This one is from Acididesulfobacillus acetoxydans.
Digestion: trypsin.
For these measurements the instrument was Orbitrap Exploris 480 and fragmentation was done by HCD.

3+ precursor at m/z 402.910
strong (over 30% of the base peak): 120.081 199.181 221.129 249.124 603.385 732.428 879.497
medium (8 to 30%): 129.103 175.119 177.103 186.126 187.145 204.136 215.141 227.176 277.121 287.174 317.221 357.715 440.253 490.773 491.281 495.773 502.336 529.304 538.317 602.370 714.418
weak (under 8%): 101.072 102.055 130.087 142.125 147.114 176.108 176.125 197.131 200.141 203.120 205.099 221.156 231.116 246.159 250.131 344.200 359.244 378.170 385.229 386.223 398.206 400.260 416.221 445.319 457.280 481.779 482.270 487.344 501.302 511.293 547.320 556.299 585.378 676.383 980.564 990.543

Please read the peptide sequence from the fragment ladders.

With a charge of 3+, the precursor at m/z 402.910 amounts to 1205.708 Da as a neutral molecule.

Reading from the C-terminal end, the y series starts at water plus a proton (19.018):
y1 147.114: +128.096 = K
y2 204.136: +57.022 = G
y3 317.221: +113.085 = L/I
y4 445.319: +128.098 = K
y5 502.336: +57.017 = G
y6 603.385: +101.049 = T
y7 732.428: +129.043 = E
y8 879.497: +147.069 = F
Intact peptide (MH+) less the final y ion: 327.22 = a gap, not read here

From these steps alone: (327.22 Da)FETGKLGK. I and L are not distinguished.

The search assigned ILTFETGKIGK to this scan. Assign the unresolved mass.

327.22 Da is ILT, whose residues add up to 327.216.
Whole peptide: calculated 1205.702 Da, measured 1205.708.

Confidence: confident, 99%
Labelled peaks: {"147.114": "y1", "204.136": "y2", "317.221": "y3", "445.319": "y4", "502.336": "y5", "603.385": "y6", "732.428": "y7", "879.497": "y8", "440.253": "y8^2+", "490.773": "y9^2+", "547.320": "y10^2+", "227.176": "b2", "129.103": "y1-H2O", "130.087": "y1-NH3", "186.126": "y2-H2O", "585.378": "y6-H2O", "714.418": "y7-H2O", "357.715": "y7-H2O^2+", "482.270": "y9-NH3^2+", "538.317": "y10-H2O^2+", "457.280": "b4-H2O", "199.181": "a2", "187.145": "int LT-CO", "197.131": "int LT-H2O", "215.141": "int LT", "221.129": "int TF-CO", "231.116": "int TF-H2O", "249.124": "int TF", "277.121": "int FE", "287.174": "int TGK", "378.170": "int TFE", "400.260": "int TGKI", "102.055": "imm. E", "120.081": "imm. F"}